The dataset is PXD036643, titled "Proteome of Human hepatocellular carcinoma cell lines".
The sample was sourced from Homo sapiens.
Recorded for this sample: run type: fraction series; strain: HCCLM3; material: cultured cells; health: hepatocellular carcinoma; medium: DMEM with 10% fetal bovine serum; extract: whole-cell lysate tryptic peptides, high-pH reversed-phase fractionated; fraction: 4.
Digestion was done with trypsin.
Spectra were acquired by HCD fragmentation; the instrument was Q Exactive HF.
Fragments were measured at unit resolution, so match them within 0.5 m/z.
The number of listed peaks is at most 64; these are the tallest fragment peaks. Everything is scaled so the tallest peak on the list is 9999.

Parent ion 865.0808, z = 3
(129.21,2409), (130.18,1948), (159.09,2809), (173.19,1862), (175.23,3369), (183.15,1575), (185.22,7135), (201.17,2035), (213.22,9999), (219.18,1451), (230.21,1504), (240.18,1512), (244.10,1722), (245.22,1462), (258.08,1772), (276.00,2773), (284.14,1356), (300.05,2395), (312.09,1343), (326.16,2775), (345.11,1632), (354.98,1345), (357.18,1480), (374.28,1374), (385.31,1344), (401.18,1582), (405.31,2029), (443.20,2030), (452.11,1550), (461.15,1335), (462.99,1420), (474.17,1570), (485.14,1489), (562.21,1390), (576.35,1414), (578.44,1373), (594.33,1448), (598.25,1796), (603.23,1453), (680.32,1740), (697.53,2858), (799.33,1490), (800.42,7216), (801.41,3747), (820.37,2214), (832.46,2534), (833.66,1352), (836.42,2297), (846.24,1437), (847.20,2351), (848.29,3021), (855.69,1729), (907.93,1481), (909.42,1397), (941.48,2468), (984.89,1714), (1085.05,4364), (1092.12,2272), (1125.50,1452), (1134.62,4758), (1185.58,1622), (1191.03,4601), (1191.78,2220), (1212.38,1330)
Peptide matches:
1. IVLVAEQRPDASEEDSFQWMSR (prob. 0.90)
Formula: C112H173N31O38S
Precursor mass error: -2.8 ppm
Share of listed intensity explained: 37%
Backbone bonds with an ion: 8 of 21
Protein: Disco-interacting protein 2 homolog A (DIP2A, Q14689)
Protein positions: 855-876
Protein's organism: Homo sapiens
Order taken from the database: I1-V2, A5-E6, Q7-R8, P9-E13, E14-D15, S16-S21
Matched peaks:
(129.21,2409) (none), (130.18,1948) (none), (159.09,2809) (Imm-W), (173.19,1862) (none), (175.23,3369) (y1), (183.15,1575) (none), (185.22,7135) (a2), (201.17,2035) (none), (213.22,9999) (b2), (219.18,1451) (none), (230.21,1504) (none), (240.18,1512) (none), (244.10,1722) (y2-H2O), (245.22,1462) (none), (258.08,1772) (none), (276.00,2773) (none), (284.14,1356) (none), (300.05,2395) (none), (312.09,1343) (none), (326.16,2775) (b3), (345.11,1632) (none), (354.98,1345) (none), (357.18,1480) (none), (374.28,1374) (none), (385.31,1344) (none), (401.18,1582) (none), (405.31,2029) (none), (443.20,2030) (none), (452.11,1550) (none), (461.15,1335) (none), (462.99,1420) (none), (474.17,1570) (none), (485.14,1489) (none), (562.21,1390) (y4-NH3), (576.35,1414) (none), (578.44,1373) (none), (594.33,1448) (none), (598.25,1796) (none), (603.23,1453) (none), (680.32,1740) (none), (697.53,2858) (none), (799.33,1490) (none), (800.42,7216) (none), (801.41,3747) (none), (820.37,2214) (none), (832.46,2534) (none), (833.66,1352) (none), (836.42,2297) (y6-H2O), (846.24,1437) (none), (847.20,2351) (none), (848.29,3021) (none), (855.69,1729) (none), (907.93,1481) (none), (909.42,1397) (b8), (941.48,2468) (y7), (984.89,1714) (y16 2+), (1085.05,4364) (y18 2+), (1092.12,2272) (b19-H2O 2+), (1125.50,1452) (none), (1134.62,4758) (y19 2+), (1185.58,1622) (y9), (1191.03,4601) (y20 2+), (1191.78,2220) (none), (1212.38,1330) (none)